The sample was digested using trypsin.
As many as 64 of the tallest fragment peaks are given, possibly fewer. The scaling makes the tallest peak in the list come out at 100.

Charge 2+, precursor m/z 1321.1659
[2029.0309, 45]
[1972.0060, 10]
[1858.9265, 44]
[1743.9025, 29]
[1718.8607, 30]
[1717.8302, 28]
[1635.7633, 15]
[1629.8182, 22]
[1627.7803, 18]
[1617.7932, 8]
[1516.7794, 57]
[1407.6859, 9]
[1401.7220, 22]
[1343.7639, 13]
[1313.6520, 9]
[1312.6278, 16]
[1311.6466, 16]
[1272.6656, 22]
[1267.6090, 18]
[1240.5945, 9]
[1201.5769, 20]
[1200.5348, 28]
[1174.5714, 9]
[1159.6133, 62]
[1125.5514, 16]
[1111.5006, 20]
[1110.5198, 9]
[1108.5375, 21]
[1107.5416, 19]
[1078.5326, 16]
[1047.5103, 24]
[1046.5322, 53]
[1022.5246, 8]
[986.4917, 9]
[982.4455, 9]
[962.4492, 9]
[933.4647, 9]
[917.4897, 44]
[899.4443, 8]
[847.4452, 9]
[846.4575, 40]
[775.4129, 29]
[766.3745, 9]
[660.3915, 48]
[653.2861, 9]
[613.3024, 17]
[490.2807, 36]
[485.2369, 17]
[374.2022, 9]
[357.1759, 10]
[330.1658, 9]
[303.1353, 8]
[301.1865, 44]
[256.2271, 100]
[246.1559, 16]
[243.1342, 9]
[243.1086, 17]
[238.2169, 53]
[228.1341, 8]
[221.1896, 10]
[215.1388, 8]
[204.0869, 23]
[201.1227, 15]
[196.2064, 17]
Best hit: IENQQGIDNIDEIIEAADGIMIAR
Probability correct: 99%
Modified residues: none
Precursor mass error: +4.1 ppm
Explained intensity: 50%
Measured neutral mass: 2640.317 Da
Order taken from the database: I1-E2, N9-I10, E12-I13, G19-I20, M21-I22, A23-R24
Marked peaks: a2+ = 215.1388, internal-NI = 228.1341, internal-NQ = 243.1086, b2+ = 243.1342, y2+ = 246.1559, b3+ = 357.1759, b4+ = 485.2369, y4+ = 490.2807, b5+ = 613.3024, b6-NH3+ = 653.2861, y6+ = 660.3915, b7-NH3+ = 766.3745, y7+ = 775.4129, y8+ = 846.4575, y9+ = 917.4897, y10+ = 1046.5322, b10-H2O+ = 1107.5416, b10-NH3+ = 1108.5375, b10+ = 1125.5514, y11+ = 1159.6133, b11+ = 1240.5945, y13+ = 1401.7220, y14+ = 1516.7794, y16+ = 1743.9025, y17+ = 1858.9265, y18+ = 1972.0060, y19+ = 2029.0309